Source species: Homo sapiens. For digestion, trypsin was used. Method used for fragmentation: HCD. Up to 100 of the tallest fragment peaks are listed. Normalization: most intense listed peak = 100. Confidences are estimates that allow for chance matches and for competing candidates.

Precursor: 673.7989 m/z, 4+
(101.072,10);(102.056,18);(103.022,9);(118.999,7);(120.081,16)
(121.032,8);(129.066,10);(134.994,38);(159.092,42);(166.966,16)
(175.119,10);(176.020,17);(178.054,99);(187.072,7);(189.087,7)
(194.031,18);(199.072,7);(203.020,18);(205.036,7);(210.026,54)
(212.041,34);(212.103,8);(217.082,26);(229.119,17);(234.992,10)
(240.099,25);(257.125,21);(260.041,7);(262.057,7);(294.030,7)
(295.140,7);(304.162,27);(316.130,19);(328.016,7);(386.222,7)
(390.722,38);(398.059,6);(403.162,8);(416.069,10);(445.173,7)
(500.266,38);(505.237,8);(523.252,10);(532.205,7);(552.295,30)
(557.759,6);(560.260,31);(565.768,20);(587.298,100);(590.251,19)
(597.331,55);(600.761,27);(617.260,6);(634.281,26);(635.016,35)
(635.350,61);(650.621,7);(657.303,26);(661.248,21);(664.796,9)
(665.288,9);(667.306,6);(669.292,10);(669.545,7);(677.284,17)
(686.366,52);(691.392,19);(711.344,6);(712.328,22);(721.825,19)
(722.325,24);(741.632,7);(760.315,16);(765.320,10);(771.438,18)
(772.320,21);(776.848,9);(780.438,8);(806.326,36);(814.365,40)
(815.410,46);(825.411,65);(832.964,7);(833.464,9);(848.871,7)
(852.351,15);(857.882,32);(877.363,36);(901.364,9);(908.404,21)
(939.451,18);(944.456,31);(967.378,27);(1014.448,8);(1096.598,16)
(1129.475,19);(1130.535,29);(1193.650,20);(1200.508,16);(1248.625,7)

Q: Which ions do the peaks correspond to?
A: 175.119 [y1], 304.162 [y2], 772.320 [y6], 901.364 [y7], 1014.448 [y8], 1129.475 [y9], 1200.508 [y10], 600.761 [y10++], 657.303 [y11++], 721.825 [y12++], 814.365 [y14++], 857.882 [y15++], 908.404 [y16++], 590.251 [b4], 677.284 [b5], 806.326 [b6], 877.363 [b7], 776.848 [y13-H2O++], 848.871 [y15-H2O++], 669.292 [parent-H2O++++], 669.545 [parent-NH3++++], 101.072 [imm. Q], 102.056 [imm. E], 159.092 [imm. W], 722.325 [y12++ isotope]

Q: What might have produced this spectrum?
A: RSWC[Carbamidomethyl]SEATSGQELADLESEHDER - high

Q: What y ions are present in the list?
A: y1, y2, y6, y7, y8, y9, y10, y11, y12, y14, y15 and y16.

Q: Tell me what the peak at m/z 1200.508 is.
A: Peak m/z 1200.508 -> y10: the last 10 residues (ADLESEHDER), charge 1+.

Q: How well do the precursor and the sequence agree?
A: Using the theoretical m/z of 673.7940, one obtains an error of +7.3 ppm.